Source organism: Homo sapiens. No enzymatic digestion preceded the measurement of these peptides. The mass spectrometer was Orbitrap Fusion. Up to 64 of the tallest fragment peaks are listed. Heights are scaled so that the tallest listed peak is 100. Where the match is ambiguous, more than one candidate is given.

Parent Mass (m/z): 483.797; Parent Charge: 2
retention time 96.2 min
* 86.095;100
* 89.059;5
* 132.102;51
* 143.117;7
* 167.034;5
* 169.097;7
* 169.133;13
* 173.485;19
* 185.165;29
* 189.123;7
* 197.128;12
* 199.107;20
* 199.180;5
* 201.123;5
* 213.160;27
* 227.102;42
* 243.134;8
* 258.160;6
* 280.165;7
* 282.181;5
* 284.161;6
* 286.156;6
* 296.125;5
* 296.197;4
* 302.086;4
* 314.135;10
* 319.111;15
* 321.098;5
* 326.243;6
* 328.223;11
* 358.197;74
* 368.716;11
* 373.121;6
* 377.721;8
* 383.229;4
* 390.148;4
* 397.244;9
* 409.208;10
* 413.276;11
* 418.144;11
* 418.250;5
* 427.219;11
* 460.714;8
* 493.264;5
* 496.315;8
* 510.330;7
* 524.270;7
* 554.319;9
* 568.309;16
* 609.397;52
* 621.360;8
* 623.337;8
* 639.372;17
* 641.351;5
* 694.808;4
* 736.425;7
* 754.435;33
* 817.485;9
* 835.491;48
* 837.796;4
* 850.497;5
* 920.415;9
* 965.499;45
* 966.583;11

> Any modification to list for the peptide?
Modifications to report: none.

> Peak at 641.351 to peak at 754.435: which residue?
A difference of 113.084 is observed; it matches leucine or isoleucine (L/I), residue mass 113.084.

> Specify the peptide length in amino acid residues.
Residues: 9.

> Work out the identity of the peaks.
y1 +L (132.102); y3 +PE (358.197); y5 +PV (554.319); y6 +S (641.351); y7 +L (754.435); b2 +VL (213.160); b3 +L (326.243); b4 +S (413.276); b5 +P (510.330); b6 +V (609.397); b8 +PE (835.491); y2-H2O (243.134); y6-H2O (623.337); y7-H2O (736.425); b8-H2O (817.485); a2 (185.165); prec (966.583); internal PV-CO (169.133); internal PV (197.128); internal PE-CO (199.107); internal LS (201.123); internal PE (227.102); internal SPV (284.161); internal LSPV (397.244); imm. L/I (86.095)

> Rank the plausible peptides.
VLLSPVPEL
Assignment confidence: 99%
Alternative assignments: none

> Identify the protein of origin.
Anaphase-promoting complex subunit 1 (ANAPC1, Q9H1A4), residues 552 to 560.